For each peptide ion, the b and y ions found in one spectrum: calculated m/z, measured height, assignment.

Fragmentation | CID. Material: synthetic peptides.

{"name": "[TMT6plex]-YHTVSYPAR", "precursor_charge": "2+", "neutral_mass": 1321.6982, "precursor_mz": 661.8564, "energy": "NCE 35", "data": {"246.156": [30, "y2+"], "253.640": [10, "y4++"], "297.156": [10, "y5++"], "343.209": [120, "y3+"], "365.708": [260, "b4++"], "393.234": [490, "b1+"], "397.214": [10, "y7++"], "409.224": [70, "b5++"], "465.743": [60, "y8++"], "490.756": [90, "b6++"], "506.272": [150, "y4+"], "530.292": [430, "b2+"], "539.282": [110, "b7++"], "574.801": [150, "b8++"], "593.304": [410, "y5+"], "631.340": [599, "b3+"], "692.373": [290, "y6+"], "730.409": [260, "b4+"], "793.420": [549, "y7+"], "817.441": [220, "b5+"], "930.479": [999, "y8+"], "980.504": [250, "b6+"], "1077.557": [30, "b7+"], "1148.594": [250, "b8+"]}}

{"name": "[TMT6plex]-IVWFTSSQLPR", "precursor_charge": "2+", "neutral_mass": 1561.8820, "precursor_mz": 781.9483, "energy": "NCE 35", "data": {"272.172": [109, "y2+"], "343.254": [999, "b1+"], "344.193": [328, "y6++"], "385.256": [47, "y3+"], "442.323": [796, "b2+"], "513.314": [47, "y4+"], "600.346": [219, "y5+"], "610.825": [47, "y10++"], "628.402": [500, "b3+"], "687.378": [203, "y6+"], "775.470": [78, "b4+"], "788.426": [172, "y7+"], "876.518": [140, "b5+"], "935.495": [484, "y8+"], "963.550": [47, "b6+"], "1050.582": [31, "b7+"], "1121.574": [546, "y9+"], "1178.641": [109, "b8+"], "1220.642": [406, "y10+"], "1291.725": [62, "b9+"], "1388.778": [31, "b10+"]}}

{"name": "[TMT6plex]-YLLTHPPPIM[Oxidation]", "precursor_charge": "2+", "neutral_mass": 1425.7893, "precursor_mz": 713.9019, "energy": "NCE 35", "data": {"376.190": [70, "y3+"], "393.234": [20, "b1+"], "429.258": [20, "b5++"], "473.243": [120, "y4+"], "477.784": [10, "b6++"], "506.318": [240, "b2+"], "526.311": [10, "b7++"], "570.296": [999, "y5+"], "619.402": [70, "b3+"], "631.379": [150, "b9++"], "720.449": [150, "b4+"], "857.508": [879, "b5+"], "954.561": [30, "b6+"], "1034.570": [10, "y9+"]}}

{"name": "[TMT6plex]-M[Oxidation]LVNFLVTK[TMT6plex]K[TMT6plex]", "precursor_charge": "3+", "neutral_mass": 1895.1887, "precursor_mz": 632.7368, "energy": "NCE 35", "data": {"376.276": [500, "y1+"], "467.328": [500, "y4++"], "597.405": [500, "y6++"], "703.401": [500, "b4+"], "760.502": [500, "y9++"], "760.967": [999, "b9++"], "834.581": [999, "y3+"]}}

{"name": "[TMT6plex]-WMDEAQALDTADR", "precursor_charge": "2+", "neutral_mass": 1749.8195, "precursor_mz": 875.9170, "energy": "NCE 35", "data": {"290.146": [10, "y2+"], "345.674": [10, "y6++"], "361.183": [20, "y3+"], "416.250": [190, "b1+"], "445.222": [20, "y8++"], "462.231": [619, "y4+"], "480.741": [10, "y9++"], "545.262": [20, "y10++"], "547.290": [130, "b2+"], "577.258": [50, "y5+"], "602.776": [50, "y11++"], "662.317": [999, "b3+"], "668.296": [20, "y12++"], "690.342": [160, "y6+"], "761.379": [170, "y7+"], "791.360": [340, "b4+"], "889.437": [60, "y8+"], "960.474": [190, "y9+"], "990.455": [310, "b6+"], "1061.492": [260, "b7+"], "1089.517": [749, "y10+"], "1174.576": [210, "b8+"], "1204.544": [200, "y11+"], "1289.603": [709, "b9+"], "1335.584": [260, "y12+"], "1390.651": [140, "b10+"], "1461.688": [10, "b11+"], "1576.715": [390, "b12+"]}}

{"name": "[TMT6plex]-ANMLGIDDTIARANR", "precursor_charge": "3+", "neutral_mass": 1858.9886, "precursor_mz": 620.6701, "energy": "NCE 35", "data": {"175.119": [10, "y1+"], "289.162": [10, "y2+"], "294.172": [10, "y5++"], "301.207": [40, "b1+"], "350.714": [40, "y6++"], "360.199": [70, "y3+"], "401.238": [999, "y7++"], "415.250": [70, "b2+"], "458.752": [779, "y8++"], "516.300": [40, "y4+"], "546.291": [180, "b3+"], "572.807": [30, "y10++"], "587.337": [40, "y5+"], "601.318": [70, "y11++"], "657.860": [80, "y12++"], "659.375": [180, "b4+"], "700.421": [20, "y6+"], "716.396": [360, "b5+"], "723.380": [40, "y13++"], "750.906": [90, "b12++"], "780.402": [170, "y14++"], "786.424": [60, "b13++"], "801.469": [70, "y7+"], "829.480": [200, "b6+"], "843.446": [619, "b14++"], "916.496": [40, "y8+"], "944.507": [440, "b7+"], "1059.534": [370, "b8+"], "1160.582": [40, "b9+"]}}

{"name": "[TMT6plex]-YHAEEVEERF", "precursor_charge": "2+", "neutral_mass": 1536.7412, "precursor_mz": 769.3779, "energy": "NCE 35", "data": {"322.187": [220, "y2+"], "340.174": [10, "y5++"], "393.234": [350, "b1+"], "430.211": [200, "b5++"], "451.230": [649, "y3+"], "469.217": [10, "y7++"], "479.745": [100, "b6++"], "530.292": [300, "b2+"], "544.267": [120, "b7++"], "573.265": [130, "y9++"], "580.273": [70, "y4+"], "601.330": [210, "b3+"], "608.788": [90, "b8++"], "679.341": [370, "y5+"], "686.838": [529, "b9++"], "730.372": [430, "b4+"], "808.384": [290, "y6+"], "859.415": [470, "b5+"], "937.426": [190, "y7+"], "958.483": [320, "b6+"], "1008.463": [430, "y8+"], "1087.526": [999, "b7+"], "1145.522": [669, "y9+"], "1216.568": [240, "b8+"]}}

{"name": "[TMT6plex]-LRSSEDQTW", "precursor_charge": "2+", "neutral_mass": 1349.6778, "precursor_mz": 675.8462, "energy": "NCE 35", "data": {"205.097": [20, "y1+"], "306.145": [50, "y2+"], "337.213": [10, "b4++"], "343.254": [10, "b1+"], "401.735": [70, "b5++"], "434.203": [20, "y3+"], "459.248": [999, "b6++"], "499.355": [20, "b2+"], "523.277": [140, "b7++"], "573.801": [340, "b8++"], "802.462": [30, "b5+"], "917.489": [190, "b6+"], "1008.438": [20, "y8+"], "1045.548": [80, "b7+"], "1146.595": [40, "b8+"]}}

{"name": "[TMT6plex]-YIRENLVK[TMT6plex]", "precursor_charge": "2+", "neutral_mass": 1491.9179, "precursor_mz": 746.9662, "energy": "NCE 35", "data": {"376.276": [999, "y1+"], "393.234": [140, "b1+"], "453.256": [20, "b5++"], "475.344": [230, "y2+"], "494.311": [60, "y6++"], "506.318": [90, "b2+"], "509.798": [80, "b6++"], "550.853": [100, "y7++"], "559.332": [180, "b7++"], "588.428": [170, "y3+"], "662.419": [320, "b3+"], "702.471": [350, "y4+"], "791.461": [200, "b4+"], "831.514": [280, "y5+"], "905.504": [90, "b5+"], "987.615": [90, "y6+"], "1018.588": [170, "b6+"], "1100.699": [170, "y7+"], "1117.657": [849, "b7+"]}}

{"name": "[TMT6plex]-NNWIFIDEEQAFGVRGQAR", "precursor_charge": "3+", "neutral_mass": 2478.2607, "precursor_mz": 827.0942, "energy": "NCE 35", "data": {"343.706": [50, "y6++"], "344.213": [70, "b1+"], "372.217": [20, "y7++"], "374.215": [50, "y3+"], "431.236": [140, "y4+"], "445.751": [20, "y8++"], "458.256": [130, "b2+"], "481.270": [40, "y9++"], "545.299": [470, "y10++"], "587.337": [30, "y5+"], "609.821": [420, "y11++"], "644.335": [280, "b3+"], "674.342": [999, "y12++"], "686.406": [30, "y6+"], "731.855": [120, "y13++"], "743.427": [20, "y7+"], "757.419": [509, "b4+"], "788.397": [80, "y14++"], "861.932": [130, "y15++"], "890.495": [30, "y8+"], "904.488": [310, "b5+"], "918.474": [150, "y16++"], "961.533": [20, "y9+"], "1011.513": [230, "y17++"], "1017.572": [230, "b6+"], "1025.023": [60, "b15++"], "1053.534": [40, "b16++"], "1068.535": [260, "y18++"], "1089.591": [20, "y10+"], "1117.563": [230, "b17++"], "1132.599": [509, "b7+"], "1153.082": [220, "b18++"], "1218.634": [20, "y11+"], "1261.641": [130, "b8+"], "1347.676": [60, "y12+"], "1390.684": [140, "b9+"], "1518.743": [20, "b10+"], "1589.780": [10, "b11+"]}}

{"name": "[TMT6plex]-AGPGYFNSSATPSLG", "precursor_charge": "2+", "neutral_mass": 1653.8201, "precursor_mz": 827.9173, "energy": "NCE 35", "data": {"301.207": [219, "b1+"], "358.229": [37, "b2+"], "373.208": [402, "y4+"], "474.256": [134, "y5+"], "512.303": [24, "b4+"], "545.293": [12, "y6+"], "632.325": [49, "y7+"], "675.366": [73, "b5+"], "719.357": [37, "y8+"], "936.478": [61, "b7+"], "980.468": [24, "y10+"], "1023.510": [61, "b8+"], "1110.542": [73, "b9+"], "1181.579": [292, "b10+"], "1282.627": [999, "b11+"], "1354.627": [24, "y14+"]}}

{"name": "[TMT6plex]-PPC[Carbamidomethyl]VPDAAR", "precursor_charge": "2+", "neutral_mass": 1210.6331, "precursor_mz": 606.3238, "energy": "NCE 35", "data": {"175.119": [50, "y1+"], "317.193": [759, "y3+"], "327.223": [20, "b1+"], "529.273": [90, "y5+"], "584.306": [180, "b3+"], "628.341": [30, "y6+"], "683.375": [330, "b4+"], "788.372": [20, "y7+"], "885.425": [240, "y8+"], "895.455": [999, "b6+"], "966.492": [80, "b7+"], "1037.529": [130, "b8+"]}}